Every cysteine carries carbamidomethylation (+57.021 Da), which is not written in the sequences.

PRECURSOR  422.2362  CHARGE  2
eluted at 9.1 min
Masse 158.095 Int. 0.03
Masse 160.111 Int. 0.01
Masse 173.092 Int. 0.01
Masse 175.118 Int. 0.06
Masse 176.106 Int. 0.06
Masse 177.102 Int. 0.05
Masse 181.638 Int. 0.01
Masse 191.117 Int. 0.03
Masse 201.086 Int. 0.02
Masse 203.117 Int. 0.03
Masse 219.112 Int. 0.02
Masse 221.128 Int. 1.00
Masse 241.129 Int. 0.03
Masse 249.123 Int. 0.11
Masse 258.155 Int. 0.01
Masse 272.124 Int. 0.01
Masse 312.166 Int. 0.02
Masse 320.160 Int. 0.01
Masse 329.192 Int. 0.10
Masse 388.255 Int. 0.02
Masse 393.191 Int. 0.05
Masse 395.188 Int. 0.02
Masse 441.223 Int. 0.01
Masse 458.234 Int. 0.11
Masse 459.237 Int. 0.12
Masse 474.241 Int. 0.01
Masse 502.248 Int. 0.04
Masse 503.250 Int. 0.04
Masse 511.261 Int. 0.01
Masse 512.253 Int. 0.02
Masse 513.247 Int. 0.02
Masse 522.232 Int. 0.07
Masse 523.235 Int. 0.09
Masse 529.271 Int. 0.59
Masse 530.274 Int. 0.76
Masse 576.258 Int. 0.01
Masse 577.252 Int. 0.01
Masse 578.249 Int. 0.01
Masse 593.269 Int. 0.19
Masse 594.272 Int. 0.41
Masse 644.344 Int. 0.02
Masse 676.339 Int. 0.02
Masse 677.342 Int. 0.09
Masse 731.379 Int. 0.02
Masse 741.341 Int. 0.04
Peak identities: 388.255: y4+ | 513.247: b6+
Candidates:
1) GNNAVGLAK (prob. 0.35)

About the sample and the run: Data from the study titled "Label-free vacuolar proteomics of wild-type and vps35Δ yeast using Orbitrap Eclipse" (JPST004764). In terms of species, the sample is from Saccharomyces cerevisiae. Sample details: strain: BY4741; material: isolated vacuoles; genotype: wild type; time: stationary phase. Proteolytic enzyme: trypsin. Spectra were recorded on Orbitrap Eclipse using HCD fragmentation.